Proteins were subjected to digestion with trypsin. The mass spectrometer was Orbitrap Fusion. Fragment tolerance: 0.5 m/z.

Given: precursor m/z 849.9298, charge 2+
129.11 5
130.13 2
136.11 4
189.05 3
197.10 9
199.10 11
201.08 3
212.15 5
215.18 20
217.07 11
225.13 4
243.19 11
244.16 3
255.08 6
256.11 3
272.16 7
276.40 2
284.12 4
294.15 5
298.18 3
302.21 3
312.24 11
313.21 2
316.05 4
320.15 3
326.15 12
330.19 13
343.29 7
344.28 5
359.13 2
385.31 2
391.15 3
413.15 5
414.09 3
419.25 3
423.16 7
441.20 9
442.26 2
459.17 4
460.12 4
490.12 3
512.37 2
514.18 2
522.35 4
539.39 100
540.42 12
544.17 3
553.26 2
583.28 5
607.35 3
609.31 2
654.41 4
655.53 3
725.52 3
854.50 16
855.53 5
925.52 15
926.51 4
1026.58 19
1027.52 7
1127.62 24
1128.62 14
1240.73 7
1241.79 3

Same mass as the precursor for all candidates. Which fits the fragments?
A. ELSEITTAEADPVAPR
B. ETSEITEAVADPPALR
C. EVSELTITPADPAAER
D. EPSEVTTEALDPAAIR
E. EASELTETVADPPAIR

The answer is A. Matched ions (b and y): 15 for A, 3 for B, 2 for C, 2 for D and 4 for E.

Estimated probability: 0.99
Annotation:
| m/z | ion |
|---|---|
| 272.16 | y2 +PR |
| 343.29 | y3 +A |
| 539.39 | y5 +PV |
| 654.41 | y6 +D |
| 725.52 | y7 +A |
| 854.50 | y8 +E |
| 925.52 | y9 +A |
| 1026.58 | y10 +T |
| 1127.62 | y11 +T |
| 1240.73 | y12 +I |
| 243.19 | b2 +EL |
| 330.19 | b3 +S |
| 459.17 | b4 +E |
| 326.15 | y3-NH3 |
| 522.35 | y5-NH3 |
| 225.13 | b2-H2O |
| 312.24 | b3-H2O |
| 441.20 | b4-H2O |
| 215.18 | a2 |
| 302.21 | a3 |
| 540.42 | y5 M+1 |
| 855.53 | y8 M+1 |
| 926.51 | y9 M+1 |
| 1128.62 | y11 M+1 |
| 1241.79 | y12 M+1 |